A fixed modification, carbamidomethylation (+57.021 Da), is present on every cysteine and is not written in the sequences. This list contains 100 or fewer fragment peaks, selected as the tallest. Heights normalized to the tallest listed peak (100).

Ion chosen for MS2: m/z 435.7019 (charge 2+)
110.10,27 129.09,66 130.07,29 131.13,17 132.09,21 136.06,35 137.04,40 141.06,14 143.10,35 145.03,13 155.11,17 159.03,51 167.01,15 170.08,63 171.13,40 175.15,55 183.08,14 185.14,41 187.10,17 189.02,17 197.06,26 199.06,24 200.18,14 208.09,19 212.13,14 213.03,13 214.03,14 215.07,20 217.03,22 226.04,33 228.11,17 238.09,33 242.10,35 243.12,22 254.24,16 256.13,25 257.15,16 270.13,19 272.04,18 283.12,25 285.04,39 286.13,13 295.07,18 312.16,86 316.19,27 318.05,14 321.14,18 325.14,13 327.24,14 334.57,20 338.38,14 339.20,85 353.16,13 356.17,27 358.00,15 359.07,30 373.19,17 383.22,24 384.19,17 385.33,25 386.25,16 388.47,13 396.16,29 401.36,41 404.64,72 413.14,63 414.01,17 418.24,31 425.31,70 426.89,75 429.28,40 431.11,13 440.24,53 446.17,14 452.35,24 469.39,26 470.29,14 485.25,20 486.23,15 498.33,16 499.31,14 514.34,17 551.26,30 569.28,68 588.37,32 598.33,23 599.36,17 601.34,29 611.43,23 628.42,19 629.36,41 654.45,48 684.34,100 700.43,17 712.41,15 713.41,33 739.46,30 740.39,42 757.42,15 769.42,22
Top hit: WDETPGR(+10)
Estimated confidence: confident, 99%
Modified residues: a heavy SILAC label on R7
Formula: C31[13C]6H53N7[15N]4O13
Theoretical neutral mass: 869.3907 Da
Precursor error: -1.7 ppm
Share of listed intensity explained: 20%
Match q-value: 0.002
Order taken from the database: none
Fragment assignments: 185.14 y(1), 242.10 y(2), 321.14 y(3)-H2O, 339.20 y(3), 413.14 b(3)-H2O, 414.01 b(3)-H2O 13C, 426.89 parent-H2O++, 431.11 b(3), 440.24 y(4), 569.28 y(5), 684.34 y(6)

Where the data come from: The sample analysed here came from Homo sapiens. Experimental condition: strain: HEK293 Flp-In T-REx; material: whole cell lysate; medium: SILAC DMEM high glucose with 10% dialyzed FBS; time: 72 h after siRNA transfection; silac mix: TRABD siRNA versus non-targeting siRNA. Protein digestion was performed with trypsin. Fragmentation was carried out by HCD, with Orbitrap Ascend as the instrument. MS2 resolution: low (0.5 m/z tolerance).